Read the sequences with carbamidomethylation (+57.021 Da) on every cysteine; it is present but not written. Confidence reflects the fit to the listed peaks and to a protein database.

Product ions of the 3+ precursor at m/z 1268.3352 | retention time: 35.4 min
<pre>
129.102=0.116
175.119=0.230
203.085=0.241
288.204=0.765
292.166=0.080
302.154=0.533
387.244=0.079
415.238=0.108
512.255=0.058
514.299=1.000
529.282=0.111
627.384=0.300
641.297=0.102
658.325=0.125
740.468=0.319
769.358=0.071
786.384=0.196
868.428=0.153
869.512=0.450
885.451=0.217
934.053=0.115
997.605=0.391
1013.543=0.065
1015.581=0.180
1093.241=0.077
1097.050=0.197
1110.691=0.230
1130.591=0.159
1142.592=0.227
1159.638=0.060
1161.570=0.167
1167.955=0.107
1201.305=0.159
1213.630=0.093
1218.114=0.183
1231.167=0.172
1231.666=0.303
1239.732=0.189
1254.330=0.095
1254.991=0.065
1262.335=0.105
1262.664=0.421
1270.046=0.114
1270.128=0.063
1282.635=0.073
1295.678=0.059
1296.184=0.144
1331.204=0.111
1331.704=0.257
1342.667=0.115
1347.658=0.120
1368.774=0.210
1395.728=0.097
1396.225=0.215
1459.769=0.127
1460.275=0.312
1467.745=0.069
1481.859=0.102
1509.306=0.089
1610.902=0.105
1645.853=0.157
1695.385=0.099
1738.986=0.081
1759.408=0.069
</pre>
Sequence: MAVLNEQVKEAEGSSAEYKKEIEELKELLPEIR, high, 99%
Formula: C166H276N42O57S | Precursor mass error: +3.4 ppm | Share of listed intensity explained: 89% | Cleavages seen: 26 of 32 | From protein: Nuclear autoantigenic sperm protein (NASP, P49321) | Organism: Homo sapiens | Measured neutral mass: 3801.984 Da | Residues the ladder does not order: M1-A2, G13-E17, P30-E31
Annotation:
<pre>
129.102=0.116 ?
175.119=0.230 y1
203.085=0.241 b2
288.204=0.765 y2
292.166=0.080 internal YK
302.154=0.533 b3
387.244=0.079 a4
415.238=0.108 b4
512.255=0.058 b5-NH3
514.299=1.000 y4
529.282=0.111 b5
627.384=0.300 y5
641.297=0.102 b6-NH3
658.325=0.125 b6
740.468=0.319 y6
769.358=0.071 b7-NH3
786.384=0.196 b7
868.428=0.153 b8-NH3
869.512=0.450 y7
885.451=0.217 b8
934.053=0.115 y15++
997.605=0.391 y8
1013.543=0.065 b9
1015.581=0.180 y16++
1093.241=0.077 ?
1097.050=0.197 b20++
1110.691=0.230 y9
1130.591=0.159 ?
1142.592=0.227 b10
1159.638=0.060 ?
1161.570=0.167 b21++
1167.955=0.107 y30+++
1201.305=0.159 ?
1213.630=0.093 b11
1218.114=0.183 b22++
1231.167=0.172 y21++
1231.666=0.303 y21++ 13C
1239.732=0.189 y10
1254.330=0.095 ?
1254.991=0.065 ?
1262.335=0.105 p-H2O+++
1262.664=0.421 p-NH3+++
1270.046=0.114 ?
1270.128=0.063 ?
1282.635=0.073 b23++
1295.678=0.059 y22++
1296.184=0.144 y22++ 13C
1331.204=0.111 y23++
1331.704=0.257 y23++ 13C
1342.667=0.115 b12
1347.658=0.120 ?
1368.774=0.210 y11
1395.728=0.097 y24++
1396.225=0.215 y24++ 13C
1459.769=0.127 y25++
1460.275=0.312 y25++ 13C
1467.745=0.069 b26++
1481.859=0.102 y12
1509.306=0.089 y26++
1610.902=0.105 y13
1645.853=0.157 ?
1695.385=0.099 ?
1738.986=0.081 y14
1759.408=0.069 ?
</pre>

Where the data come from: Derived from Homo sapiens. Recorded for this sample: clinical group: histologically normal; time: fetal; material: ovary; extract: basic reversed-phase peptide fractionation; method: basic reversed-phase fractionation, LTQ Orbitrap Velos; fraction: 23. Digested with trypsin. The fragmentation method was HCD.